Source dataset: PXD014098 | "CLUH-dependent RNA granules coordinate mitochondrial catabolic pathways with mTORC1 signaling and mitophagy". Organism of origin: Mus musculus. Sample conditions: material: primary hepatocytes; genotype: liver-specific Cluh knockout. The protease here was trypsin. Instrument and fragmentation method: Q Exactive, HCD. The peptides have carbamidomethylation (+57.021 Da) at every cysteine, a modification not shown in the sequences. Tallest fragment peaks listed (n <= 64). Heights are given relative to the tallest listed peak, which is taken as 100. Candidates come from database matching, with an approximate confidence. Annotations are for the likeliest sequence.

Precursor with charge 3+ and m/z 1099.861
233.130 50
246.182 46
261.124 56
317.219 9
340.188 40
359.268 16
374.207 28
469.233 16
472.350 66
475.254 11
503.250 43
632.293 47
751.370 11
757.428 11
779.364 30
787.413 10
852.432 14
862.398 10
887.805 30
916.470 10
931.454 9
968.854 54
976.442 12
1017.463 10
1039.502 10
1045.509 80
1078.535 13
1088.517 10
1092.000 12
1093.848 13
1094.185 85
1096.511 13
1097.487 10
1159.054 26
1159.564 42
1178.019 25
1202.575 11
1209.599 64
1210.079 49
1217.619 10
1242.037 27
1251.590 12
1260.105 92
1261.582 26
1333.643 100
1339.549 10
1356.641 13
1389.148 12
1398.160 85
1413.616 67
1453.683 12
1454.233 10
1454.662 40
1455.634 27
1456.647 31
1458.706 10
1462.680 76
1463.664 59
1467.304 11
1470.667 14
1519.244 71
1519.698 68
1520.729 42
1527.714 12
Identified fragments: y2+ at 246.182 | y3+ at 359.268 | y4+ at 472.350 | y13++ at 787.413 | y15++ at 916.470 | y19++ at 1159.054 | y20++ at 1209.599 | y21++ at 1260.105 | y22++ at 1333.643 | y23++ at 1398.160 | y24++ at 1462.680 | y25++ at 1519.244 | y26+++ at 1045.509 | b2+ at 261.124 | b3+ at 374.207 | b4+ at 503.250 | b5+ at 632.293 | b6+ at 779.364 | b16++ at 976.442 | b20++ at 1242.037 | b23++ at 1413.616 | y21-NH3++ at 1251.590 | y23-H2O++ at 1389.148 | y24-H2O++ at 1453.683 | b7-H2O+ at 862.398 | a2+ at 233.130 | a4+ at 475.254 | a6+ at 751.370 | precursor-H2O+++ at 1093.848 | precursor-NH3+++ at 1094.185 | int PLE at 340.188 | int PLEE at 469.233 | y19++ isotope at 1159.564
Top candidate: YPLEEFTTDNQQEEARCLEEVEDLIVK (confident, 98%)
Modified residues: only the fixed ones; Elemental formula: C142H221N35O53S; Taxon: Mus musculus; Neutral mass: 3296.561 Da